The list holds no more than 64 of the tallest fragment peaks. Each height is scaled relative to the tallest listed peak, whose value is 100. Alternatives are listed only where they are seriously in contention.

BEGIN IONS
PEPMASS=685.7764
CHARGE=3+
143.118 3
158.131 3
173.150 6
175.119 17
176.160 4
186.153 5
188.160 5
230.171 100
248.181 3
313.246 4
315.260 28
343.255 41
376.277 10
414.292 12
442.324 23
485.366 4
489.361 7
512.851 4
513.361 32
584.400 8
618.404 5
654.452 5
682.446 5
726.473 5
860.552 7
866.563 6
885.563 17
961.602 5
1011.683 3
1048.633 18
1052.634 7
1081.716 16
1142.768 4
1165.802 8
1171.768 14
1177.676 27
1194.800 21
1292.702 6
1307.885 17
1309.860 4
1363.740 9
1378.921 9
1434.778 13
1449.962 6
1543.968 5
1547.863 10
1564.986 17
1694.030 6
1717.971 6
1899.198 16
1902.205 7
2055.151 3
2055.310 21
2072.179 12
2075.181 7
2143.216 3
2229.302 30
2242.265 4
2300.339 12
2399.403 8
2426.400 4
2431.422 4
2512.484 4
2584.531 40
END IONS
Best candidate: [TMT6plex]-IAVAAASK[TMT6plex]PAVEIK[TMT6plex]
How sure: near certain
Not ruled out: none
Mods: a TMT 6/10/11-plex tag on the N-terminus, a TMT 6/10/11-plex tag on K8 and a TMT 6/10/11-plex tag on K14
Molecular formula: C86[13C]12H170N19[15N]3O24
Calculated mass: 2054.3072 Da
Share of listed intensity explained: 37%
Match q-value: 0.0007
Protein match: Cellular retinoic acid-binding protein 2 (CRABP2, P29373)
Measured neutral mass: 2054.307 Da
Order taken from the database: S7-K8, P9-V11
Peak annotations: {"y1": 376.28, "y2": 489.36, "y3": 618.40, "y6": 885.56, "b1": 343.26, "b2": 414.29, "b3": 513.36, "b4": 584.40, "b6": 726.47, "a1": 315.26, "a3": 485.37, "precursor": 2055.31, "cleaved tag": 230.17}

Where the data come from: Species of origin: Homo sapiens. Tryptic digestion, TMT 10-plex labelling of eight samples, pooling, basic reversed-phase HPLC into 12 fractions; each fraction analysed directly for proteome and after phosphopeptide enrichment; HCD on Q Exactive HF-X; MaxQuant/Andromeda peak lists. The proteins were cleaved with trypsin. Which instrument? Q Exactive HF-X. Where isotope peaks gave a fragment's charge, it was converted to its singly charged m/z.